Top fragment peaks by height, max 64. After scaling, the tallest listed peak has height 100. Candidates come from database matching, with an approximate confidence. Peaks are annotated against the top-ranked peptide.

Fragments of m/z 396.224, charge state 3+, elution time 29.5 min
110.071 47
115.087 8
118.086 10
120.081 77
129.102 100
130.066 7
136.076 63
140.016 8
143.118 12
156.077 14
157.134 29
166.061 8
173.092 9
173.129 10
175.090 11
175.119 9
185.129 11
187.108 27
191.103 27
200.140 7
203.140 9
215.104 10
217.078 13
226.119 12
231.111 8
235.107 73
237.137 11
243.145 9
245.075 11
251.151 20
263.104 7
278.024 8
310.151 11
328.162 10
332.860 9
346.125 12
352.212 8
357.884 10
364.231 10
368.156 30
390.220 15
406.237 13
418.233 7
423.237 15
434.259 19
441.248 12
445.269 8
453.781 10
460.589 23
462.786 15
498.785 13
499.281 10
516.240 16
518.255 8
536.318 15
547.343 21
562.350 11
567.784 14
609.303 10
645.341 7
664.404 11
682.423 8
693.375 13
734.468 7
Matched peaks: 110.07 (H immonium), 120.08 (F immonium), 173.09 (y2-H2O), 191.10 (y2), 235.11 (a2), 263.10 (b2), 310.15 (y3-H2O), 328.16 (y3), 357.88 (y9+++), 390.22 (p-H2O+++), 423.24 (y4-H2O), 441.25 (y4), 453.78 (y8-H2O++), 462.79 (y8++), 498.79 (b8++), 536.32 (y9++), 664.40 (y6-H2O), 682.42 (y6)
Assignment: DFNKKILHTA - near certain, 99%
Calculated monoisotopic mass: 1185.6506 Da
Explained intensity: 36%
Cleavages seen: 6 of 9
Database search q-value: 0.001

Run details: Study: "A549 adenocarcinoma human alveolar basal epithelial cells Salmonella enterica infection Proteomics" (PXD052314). The study's record names Escherichia coli and Homo sapiens. Experimental condition: strain: A549; material: cells. Data were acquired on peptides that had not been treated with a protease. Spectra from Orbitrap Exploris 480, fragmentation method HCD.